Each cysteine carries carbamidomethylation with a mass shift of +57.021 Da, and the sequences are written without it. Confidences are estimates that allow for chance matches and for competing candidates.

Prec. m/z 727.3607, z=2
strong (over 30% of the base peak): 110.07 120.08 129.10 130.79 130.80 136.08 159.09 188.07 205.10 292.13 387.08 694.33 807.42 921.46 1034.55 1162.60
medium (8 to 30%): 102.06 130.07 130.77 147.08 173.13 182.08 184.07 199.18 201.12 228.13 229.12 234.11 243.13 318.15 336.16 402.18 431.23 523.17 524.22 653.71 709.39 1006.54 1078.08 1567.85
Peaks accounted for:
205.10: y(1)
292.13: y(2)
524.22: b(4)
694.33: b(6)
807.42: b(7)
921.46: b(9)
1034.55: b(10)
1162.60: b(11)
402.18: y(3)-H2O
228.13: internal LGG
102.06: imm. E
110.07: imm. H
159.09: imm. W
Assignment: HAWEVALGGLQSW [0.90]
Modifications: none
Intensity explained: 35%
Bond coverage: 7 of 12
Organism: Homo sapiens

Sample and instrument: The biological material was derived from Homo sapiens. The workflow contained no protease digestion step. Note that the instrument was Q Exactive HF.